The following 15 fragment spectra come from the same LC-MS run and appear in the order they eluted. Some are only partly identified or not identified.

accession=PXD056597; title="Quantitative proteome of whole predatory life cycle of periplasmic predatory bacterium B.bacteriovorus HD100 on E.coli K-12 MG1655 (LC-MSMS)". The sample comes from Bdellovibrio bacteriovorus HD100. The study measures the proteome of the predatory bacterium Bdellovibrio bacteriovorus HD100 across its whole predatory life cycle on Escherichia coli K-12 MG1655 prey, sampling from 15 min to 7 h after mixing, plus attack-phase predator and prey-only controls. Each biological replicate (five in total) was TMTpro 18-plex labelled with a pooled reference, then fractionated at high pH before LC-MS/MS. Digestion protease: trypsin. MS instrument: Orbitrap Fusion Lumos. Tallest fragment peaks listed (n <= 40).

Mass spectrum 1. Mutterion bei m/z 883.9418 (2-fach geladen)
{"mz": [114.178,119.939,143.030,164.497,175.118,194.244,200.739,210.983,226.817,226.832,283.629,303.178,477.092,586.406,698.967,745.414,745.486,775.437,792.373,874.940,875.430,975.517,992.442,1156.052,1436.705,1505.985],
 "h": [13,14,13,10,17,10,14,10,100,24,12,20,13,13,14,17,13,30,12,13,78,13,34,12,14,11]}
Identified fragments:
y1+ 175.118
y2+ 303.178
y6+ 792.373
y8+ 992.442
b4+ 775.437
b6+ 975.517
parent-H2O++ 874.940
parent-NH3++ 875.430
Match: [+304.2071]-ARQDAEMQTEQR 90%
PTMs: a TMTpro tag on the N-terminus
Error: -0.6 ppm
Share of listed intensity explained: 40%
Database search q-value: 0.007
Protein's organism: Bdellovibrio bacteriovorus
Neutral mass: 1765.869 Da

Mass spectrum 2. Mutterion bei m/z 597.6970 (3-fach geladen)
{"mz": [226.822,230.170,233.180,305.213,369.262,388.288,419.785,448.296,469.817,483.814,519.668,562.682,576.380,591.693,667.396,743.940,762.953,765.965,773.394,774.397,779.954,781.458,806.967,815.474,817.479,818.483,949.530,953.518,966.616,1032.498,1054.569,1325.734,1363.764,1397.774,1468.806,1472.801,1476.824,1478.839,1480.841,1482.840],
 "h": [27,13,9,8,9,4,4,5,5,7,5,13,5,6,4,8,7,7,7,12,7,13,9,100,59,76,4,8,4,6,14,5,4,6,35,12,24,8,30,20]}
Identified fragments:
y3+ 667.396
y7+ 953.518
y8+ 1054.569
b1++ 369.262
b2++ 419.785
b3++ 448.296
b4+ 966.616
b4++ 483.814
parent-H2O+++ 591.693
intact tag 305.213
Match: [+304.2071]-K[+304.2071]TGAGTK[+304.2071]ES 90%
PTMs: a TMTpro tag on the N-terminus, a TMTpro tag on K1 and a TMTpro tag on K7
Error: -1.5 ppm
Share of listed intensity explained: 11%
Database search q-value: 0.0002
Protein's organism: Bdellovibrio bacteriovorus
Neutral mass: 1790.069 Da

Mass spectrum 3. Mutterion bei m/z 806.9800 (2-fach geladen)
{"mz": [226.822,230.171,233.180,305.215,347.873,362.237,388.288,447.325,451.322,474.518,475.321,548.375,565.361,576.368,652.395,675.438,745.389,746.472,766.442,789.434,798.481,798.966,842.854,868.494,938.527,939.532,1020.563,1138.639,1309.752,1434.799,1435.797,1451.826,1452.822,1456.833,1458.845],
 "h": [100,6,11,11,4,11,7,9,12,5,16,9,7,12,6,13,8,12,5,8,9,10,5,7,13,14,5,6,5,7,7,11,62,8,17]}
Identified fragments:
y1+ 451.322
y2+ 565.361
y3+ 652.395
y4+ 766.442
y6+ 938.527
y8+ 1138.639
b1+ 362.237
b2+ 475.321
b3+ 576.368
b4+ 675.438
b5+ 746.472
y7-NH3+ 1020.563
a2+ 447.325
a3+ 548.375
intact tag 305.215
y6+ M+1 939.532
Match: [+304.2071]-GITVATNSNK[+304.2071] 99%
PTMs: a TMTpro tag on the N-terminus and a TMTpro tag on K10
Error: +0.8 ppm
Share of listed intensity explained: 35%
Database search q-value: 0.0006
Protein's organism: Bdellovibrio bacteriovorus
Neutral mass: 1611.945 Da

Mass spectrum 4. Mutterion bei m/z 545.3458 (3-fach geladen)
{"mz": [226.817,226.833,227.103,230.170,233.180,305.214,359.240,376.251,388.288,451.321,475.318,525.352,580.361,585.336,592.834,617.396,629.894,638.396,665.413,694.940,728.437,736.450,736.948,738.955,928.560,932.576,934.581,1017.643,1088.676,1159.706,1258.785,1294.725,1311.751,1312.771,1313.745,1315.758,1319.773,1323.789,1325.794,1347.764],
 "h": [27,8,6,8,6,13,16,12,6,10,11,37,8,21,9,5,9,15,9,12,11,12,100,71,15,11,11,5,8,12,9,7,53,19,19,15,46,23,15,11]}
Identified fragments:
y3+ 359.240
y5+ 585.336
y6+ 1017.643
y7+ 1088.676
y8+ 1159.706
y8++ 580.361
y9+ 1258.785
y9++ 629.894
b1+ 376.251
b2+ 475.318
b4+ 617.396
b5++ 525.352
b7++ 638.396
b8++ 694.940
intact tag 305.214
Match: [+304.2071]-AVAAK[+304.2071]PELAR 99%
PTMs: a TMTpro tag on the N-terminus and a TMTpro tag on K5
Error: -1.0 ppm
Share of listed intensity explained: 27%
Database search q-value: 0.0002
Protein's organism: Bdellovibrio bacteriovorus
Neutral mass: 1633.016 Da

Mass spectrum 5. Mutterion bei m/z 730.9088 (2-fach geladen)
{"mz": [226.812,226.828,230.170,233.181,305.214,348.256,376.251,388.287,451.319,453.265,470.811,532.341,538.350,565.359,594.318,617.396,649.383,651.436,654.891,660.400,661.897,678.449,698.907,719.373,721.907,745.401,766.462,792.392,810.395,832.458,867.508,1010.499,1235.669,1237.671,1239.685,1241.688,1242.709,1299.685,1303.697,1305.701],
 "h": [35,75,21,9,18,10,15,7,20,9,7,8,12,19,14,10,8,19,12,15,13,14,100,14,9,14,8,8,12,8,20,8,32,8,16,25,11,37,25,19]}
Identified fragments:
y1+ 451.319
y2+ 565.359
y3+ 678.449
b6+ 1010.499
b4-CH4SO+ 719.373
b5-CH4SO+ 832.458
parent-CH4SO++ 698.907
parent-H2O++ 721.907
intact tag 305.214
Match: [+304.2071]-M[+15.9949]MAEINK[+304.2071] 60%; alternatively [+304.2071]-MM[+15.9949]AEINK[+304.2071] 30%
Positional isomers that this scan does not fully resolve.
Protein's organism: Bdellovibrio bacteriovorus
Neutral mass: 1459.803 Da

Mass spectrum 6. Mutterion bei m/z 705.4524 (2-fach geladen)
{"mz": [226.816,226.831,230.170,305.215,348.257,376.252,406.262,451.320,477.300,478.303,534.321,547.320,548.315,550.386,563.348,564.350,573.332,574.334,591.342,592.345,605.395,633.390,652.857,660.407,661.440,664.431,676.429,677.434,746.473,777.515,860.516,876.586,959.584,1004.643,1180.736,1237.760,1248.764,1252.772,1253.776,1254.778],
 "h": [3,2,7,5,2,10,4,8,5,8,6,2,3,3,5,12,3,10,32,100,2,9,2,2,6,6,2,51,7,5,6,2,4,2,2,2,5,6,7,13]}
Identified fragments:
y1+ 451.320
y2+ 550.386
y3+ 664.431
y4+ 777.515
y5+ 876.586
y7+ 1004.643
b1+ 406.262
b3+ 534.321
b4+ 633.390
b5+ 746.473
b6+ 860.516
b7+ 959.584
a4+ 605.395
intact tag 305.215
Match: [+304.2071]-TGAVINVK[+304.2071] 99%
PTMs: a TMTpro tag on the N-terminus and a TMTpro tag on K8
Error: +0.2 ppm
Share of listed intensity explained: 19%
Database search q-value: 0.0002
Protein's organism: Bdellovibrio bacteriovorus
Neutral mass: 1408.890 Da

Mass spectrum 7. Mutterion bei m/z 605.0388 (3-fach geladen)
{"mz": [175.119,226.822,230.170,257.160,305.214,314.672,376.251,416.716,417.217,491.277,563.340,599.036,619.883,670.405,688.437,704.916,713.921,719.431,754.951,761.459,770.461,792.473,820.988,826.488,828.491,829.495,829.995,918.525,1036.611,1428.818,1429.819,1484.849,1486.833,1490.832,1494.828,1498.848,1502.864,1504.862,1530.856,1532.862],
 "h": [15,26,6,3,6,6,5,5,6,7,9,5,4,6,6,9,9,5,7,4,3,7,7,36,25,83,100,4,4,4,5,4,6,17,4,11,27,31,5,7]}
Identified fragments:
y1+ 175.119
y6+ 688.437
y8+ 918.525
y10++ 719.431
b1+ 376.251
b5++ 563.340
b6++ 619.883
b7++ 670.405
b8++ 713.921
b9++ 770.461
y2-NH3+ 257.160
b8-H2O++ 704.916
b9-H2O++ 761.459
parent-H2O+++ 599.036
intact tag 305.214
Match: [+304.2071]-ASK[+304.2071]TELTSIVR 99%
PTMs: a TMTpro tag on the N-terminus and a TMTpro tag on K3
Error: -1.1 ppm
Share of listed intensity explained: 18%
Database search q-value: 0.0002
Protein's organism: Bdellovibrio bacteriovorus
Neutral mass: 1812.095 Da

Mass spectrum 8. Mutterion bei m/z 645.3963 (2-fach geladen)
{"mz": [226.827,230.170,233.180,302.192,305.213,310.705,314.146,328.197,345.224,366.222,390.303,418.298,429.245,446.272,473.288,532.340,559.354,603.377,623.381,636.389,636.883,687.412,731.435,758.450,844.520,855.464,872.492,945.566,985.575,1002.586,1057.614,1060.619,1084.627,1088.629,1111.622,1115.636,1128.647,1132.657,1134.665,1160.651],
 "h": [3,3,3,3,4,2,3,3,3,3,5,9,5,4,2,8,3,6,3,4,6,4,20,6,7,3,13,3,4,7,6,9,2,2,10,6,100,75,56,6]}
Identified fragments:
y3+ 345.224
y4+ 446.272
y5+ 559.354
y6+ 687.412
y7+ 758.450
y8+ 872.492
b1+ 418.298
b2+ 532.340
b3+ 603.377
b4+ 731.435
b5+ 844.520
b6+ 945.566
b7+ 1002.586
y3-NH3+ 328.197
y4-NH3+ 429.245
y8-NH3+ 855.464
a1+ 390.303
parent-H2O++ 636.389
parent-NH3++ 636.883
internal NAQ 314.146
intact tag 305.213
Match: [+304.2071]-LNAQITGIR 99%
PTMs: a TMTpro tag on the N-terminus
Error: -0.6 ppm
Share of listed intensity explained: 30%
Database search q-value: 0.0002
Protein's organism: Bdellovibrio bacteriovorus
Neutral mass: 1288.778 Da

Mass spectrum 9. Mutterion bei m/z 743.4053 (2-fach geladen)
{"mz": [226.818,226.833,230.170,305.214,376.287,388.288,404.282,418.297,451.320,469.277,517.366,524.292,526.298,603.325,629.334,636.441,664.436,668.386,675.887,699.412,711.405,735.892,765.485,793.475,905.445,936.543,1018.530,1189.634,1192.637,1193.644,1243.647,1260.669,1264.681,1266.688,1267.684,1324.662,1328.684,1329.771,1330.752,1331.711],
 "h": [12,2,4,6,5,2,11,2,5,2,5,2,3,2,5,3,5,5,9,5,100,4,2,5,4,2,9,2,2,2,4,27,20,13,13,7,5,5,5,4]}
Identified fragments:
b1+ 404.282
b2+ 517.366
b3+ 664.436
b4+ 793.475
y6-CH4SO+ 629.334
y8-CH4SO+ 905.445
y9-CH4SO+ 1018.530
b8-H2O+ 1192.637
a1+ 376.287
a3+ 636.441
a4+ 765.485
parent-CH4SO++ 711.405
intact tag 305.214
b8-H2O+ M+1 1193.644
Match: [+304.2071]-VLFEM[+15.9949]NGVTR 90%
PTMs: a TMTpro tag on the N-terminus and oxidation on M5
Error: -1.4 ppm
Share of listed intensity explained: 49%
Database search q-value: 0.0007
Protein's organism: Bdellovibrio bacteriovorus
Neutral mass: 1484.796 Da

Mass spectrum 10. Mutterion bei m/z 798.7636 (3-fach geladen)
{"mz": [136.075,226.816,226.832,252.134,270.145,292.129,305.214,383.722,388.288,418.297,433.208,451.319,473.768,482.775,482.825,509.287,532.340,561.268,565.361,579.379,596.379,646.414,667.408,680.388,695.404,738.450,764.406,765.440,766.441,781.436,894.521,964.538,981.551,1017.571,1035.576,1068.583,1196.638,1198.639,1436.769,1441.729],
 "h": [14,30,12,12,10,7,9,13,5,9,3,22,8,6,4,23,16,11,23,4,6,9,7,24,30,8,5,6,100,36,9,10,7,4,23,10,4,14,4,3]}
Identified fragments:
y1+ 451.319
y2+ 565.361
y3+ 680.388
y4+ 781.436
y5+ 894.521
y6+ 981.551
y7+ 1068.583
y8+ 1196.638
b1+ 418.297
b2+ 532.340
b3+ 695.404
b4+ 766.441
b6+ 964.538
b7+ 1035.576
b8+ 1198.639
y4-NH3+ 764.406
b7-H2O+ 1017.571
a3+ 667.408
a4+ 738.450
internal APT-H2O 252.134
internal APT 270.145
internal YQ 292.129
internal YAPT 433.208
internal PTAYQ 561.268
imm. Y 136.075
intact tag 305.214
Match: [+304.2071]-LNYAPTAYQSSLTDNK[+304.2071] 99%
PTMs: a TMTpro tag on the N-terminus and a TMTpro tag on K16
Error: -1.4 ppm
Share of listed intensity explained: 76%
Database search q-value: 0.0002
Protein's organism: Bdellovibrio bacteriovorus
Neutral mass: 2393.269 Da

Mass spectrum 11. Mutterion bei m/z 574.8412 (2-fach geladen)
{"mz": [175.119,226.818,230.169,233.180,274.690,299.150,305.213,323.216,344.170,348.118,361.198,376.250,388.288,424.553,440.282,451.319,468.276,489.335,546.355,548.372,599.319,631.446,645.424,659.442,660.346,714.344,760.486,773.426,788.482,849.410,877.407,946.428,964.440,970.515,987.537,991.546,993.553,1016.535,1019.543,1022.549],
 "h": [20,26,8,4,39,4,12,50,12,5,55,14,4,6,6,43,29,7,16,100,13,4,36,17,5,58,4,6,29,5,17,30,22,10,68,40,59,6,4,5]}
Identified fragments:
y1+ 175.119
y2+ 361.198
y5+ 660.346
y6+ 773.426
b1+ 376.250
b2+ 489.335
b3+ 546.355
b4+ 659.442
b5+ 788.482
y2-NH3+ 344.170
a4+ 631.446
a5+ 760.486
intact tag 305.213
Match: [+304.2071]-ALGLEWR 99%
PTMs: a TMTpro tag on the N-terminus
Error: +0.4 ppm
Share of listed intensity explained: 22%
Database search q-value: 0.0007
Protein's organism: Bdellovibrio bacteriovorus
Neutral mass: 1147.668 Da
Apparently also in the isolation window: [+304.2071]-YMDYSLPPK[+304.2071] (3+), giving y1+ 451.319, y2+ 548.372, b2+ 599.319, y3+ 645.424, b3+ 714.344, b4+ 877.407, b5+ 964.440

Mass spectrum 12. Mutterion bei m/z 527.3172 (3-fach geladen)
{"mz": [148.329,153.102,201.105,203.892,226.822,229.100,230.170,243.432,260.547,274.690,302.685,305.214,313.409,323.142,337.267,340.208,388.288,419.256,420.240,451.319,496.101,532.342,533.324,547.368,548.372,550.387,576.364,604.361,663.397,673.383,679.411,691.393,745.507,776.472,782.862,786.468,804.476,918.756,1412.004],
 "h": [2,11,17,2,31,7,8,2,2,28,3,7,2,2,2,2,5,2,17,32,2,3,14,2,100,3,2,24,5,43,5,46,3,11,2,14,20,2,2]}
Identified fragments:
y1+ 451.319
y2+ 548.372
y2++ 274.690
y3+ 679.411
y3++ 340.208
b1+ 420.240
b2+ 533.324
b3+ 604.361
b4+ 691.393
b5+ 804.476
b4-H2O+ 673.383
b5-H2O+ 786.468
a3+ 576.364
a4+ 663.397
internal PM-CO 201.105
internal PM 229.100
intact tag 305.214
Match: [+304.2071]-DLASLPMPK[+304.2071] 99%
PTMs: a TMTpro tag on the N-terminus and a TMTpro tag on K9
Error: -0.2 ppm
Share of listed intensity explained: 79%
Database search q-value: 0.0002
Protein's organism: Bdellovibrio bacteriovorus
Neutral mass: 1578.930 Da

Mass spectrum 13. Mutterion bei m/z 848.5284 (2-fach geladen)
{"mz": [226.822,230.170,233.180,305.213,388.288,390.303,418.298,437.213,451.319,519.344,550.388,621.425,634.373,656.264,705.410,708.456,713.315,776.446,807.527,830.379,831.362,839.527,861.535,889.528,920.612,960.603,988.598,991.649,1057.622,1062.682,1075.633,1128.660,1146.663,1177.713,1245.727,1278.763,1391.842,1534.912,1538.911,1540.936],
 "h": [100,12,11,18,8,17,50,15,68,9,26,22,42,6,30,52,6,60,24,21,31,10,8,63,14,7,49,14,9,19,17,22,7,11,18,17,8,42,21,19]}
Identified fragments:
y1+ 451.319
y2+ 550.388
y3+ 621.425
y4+ 708.456
y5+ 807.527
y6+ 920.612
y7+ 991.649
y8+ 1062.682
y9+ 1177.713
y10+ 1278.763
b1+ 418.298
b2+ 519.344
b3+ 634.373
b4+ 705.410
b5+ 776.446
b6+ 889.528
b7+ 988.598
b8+ 1075.633
b9+ 1146.663
b10+ 1245.727
b8-H2O+ 1057.622
b9-H2O+ 1128.660
a1+ 390.303
a6+ 861.535
a7+ 960.603
parent-H2O++ 839.527
intact tag 305.213
Match: [+304.2071]-ITDAALVSAVK[+304.2071] 99%
PTMs: a TMTpro tag on the N-terminus and a TMTpro tag on K11
Error: -0.3 ppm
Share of listed intensity explained: 70%
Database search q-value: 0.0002
Protein's organism: Bdellovibrio bacteriovorus
Neutral mass: 1695.042 Da

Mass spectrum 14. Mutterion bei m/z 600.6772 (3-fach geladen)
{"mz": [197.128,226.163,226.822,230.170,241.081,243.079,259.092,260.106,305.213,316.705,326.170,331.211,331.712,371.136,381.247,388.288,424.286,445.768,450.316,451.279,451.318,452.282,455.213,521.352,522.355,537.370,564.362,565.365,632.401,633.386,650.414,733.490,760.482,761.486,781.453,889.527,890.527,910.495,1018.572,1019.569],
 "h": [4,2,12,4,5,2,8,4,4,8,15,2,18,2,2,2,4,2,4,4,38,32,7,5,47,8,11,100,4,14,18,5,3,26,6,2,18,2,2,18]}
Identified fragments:
y1+ 451.318
y1++ 226.163
y2+ 522.355
y3+ 650.414
y4+ 781.453
y5+ 910.495
b1+ 452.282
b2+ 565.365
b4+ 761.486
b5+ 890.527
b6+ 1019.569
y3-H2O+ 632.401
y3-NH3+ 633.386
a1+ 424.286
a2+ 537.370
a4+ 733.490
internal PV 197.128
internal EE-H2O 241.081
internal EE 259.092
internal MQ 260.106
internal PVE 326.170
internal PVEE 455.213
intact tag 305.213
Match: [+304.2071]-FIPVEEMQAK[+304.2071] 99%
PTMs: a TMTpro tag on the N-terminus and a TMTpro tag on K10
Error: -2.8 ppm
Share of listed intensity explained: 81%
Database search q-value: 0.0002
Protein's organism: Bdellovibrio bacteriovorus
Neutral mass: 1799.010 Da

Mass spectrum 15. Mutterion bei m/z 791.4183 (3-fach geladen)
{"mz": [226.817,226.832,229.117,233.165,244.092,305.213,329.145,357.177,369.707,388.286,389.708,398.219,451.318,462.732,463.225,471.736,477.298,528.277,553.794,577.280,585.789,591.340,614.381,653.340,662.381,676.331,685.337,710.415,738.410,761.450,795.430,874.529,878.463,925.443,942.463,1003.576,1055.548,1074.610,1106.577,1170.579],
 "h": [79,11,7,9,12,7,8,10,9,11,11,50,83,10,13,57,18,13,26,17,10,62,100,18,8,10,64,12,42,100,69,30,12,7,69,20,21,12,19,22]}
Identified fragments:
y1+ 451.318
y2+ 614.381
y3+ 761.450
y4+ 874.529
y5+ 1003.576
y6+ 1074.610
b2+ 477.298
b3+ 591.340
b4+ 738.410
b5+ 795.430
b6+ 942.463
b7+ 1055.548
b8+ 1170.579
b6-CH4SO+ 878.463
b6-NH3+ 925.443
b8-CH4SO+ 1106.577
a4+ 710.415
internal LD 229.117
internal DQ 244.092
internal QAE 329.145
internal LDQ 357.177
intact tag 305.213
Match: [+304.2071]-TANFGM[+15.9949]LDQAEIFYK[+304.2071] 99%
PTMs: a TMTpro tag on the N-terminus, oxidation on M6 and a TMTpro tag on K15
Error: -2.0 ppm
Share of listed intensity explained: 63%
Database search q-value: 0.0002
Protein's organism: Bdellovibrio bacteriovorus
Neutral mass: 2371.233 Da